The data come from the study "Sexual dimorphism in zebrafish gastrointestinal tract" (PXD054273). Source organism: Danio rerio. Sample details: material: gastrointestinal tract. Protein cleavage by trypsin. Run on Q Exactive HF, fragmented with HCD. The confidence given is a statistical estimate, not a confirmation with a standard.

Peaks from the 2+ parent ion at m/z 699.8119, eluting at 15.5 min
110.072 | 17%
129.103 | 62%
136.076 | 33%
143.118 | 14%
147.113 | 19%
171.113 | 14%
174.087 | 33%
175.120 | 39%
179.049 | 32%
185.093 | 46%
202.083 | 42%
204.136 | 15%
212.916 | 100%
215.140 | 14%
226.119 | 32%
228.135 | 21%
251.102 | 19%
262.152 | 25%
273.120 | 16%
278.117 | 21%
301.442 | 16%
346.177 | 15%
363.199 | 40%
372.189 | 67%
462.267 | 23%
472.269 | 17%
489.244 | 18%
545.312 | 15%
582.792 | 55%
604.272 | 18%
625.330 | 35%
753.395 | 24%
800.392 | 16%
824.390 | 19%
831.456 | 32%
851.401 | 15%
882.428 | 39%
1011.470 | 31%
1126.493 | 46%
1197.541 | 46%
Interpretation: NSADEEQYVTSR (prob. 99%)
Modified residues: none
Error: +2.4 ppm
Share of listed intensity explained: 40%
Protein match: C-type mannose receptor 2 isoform X1 (LOC100537272, A0AC58IBQ2)
Position in protein: 206-217
Species: Danio rerio
Order not shown by the fragments: N1-S2
Fragment assignments:
1126.493 → y9
1197.541 → y10
202.083 → b2
363.199 → y3
175.120 → y1
882.428 → y7
625.330 → y5
136.076 → immonium Y
174.087 → a2
1011.470 → y8
262.152 → y2
753.395 → y6
462.267 → y4
273.120 → b3
346.177 → y3-NH3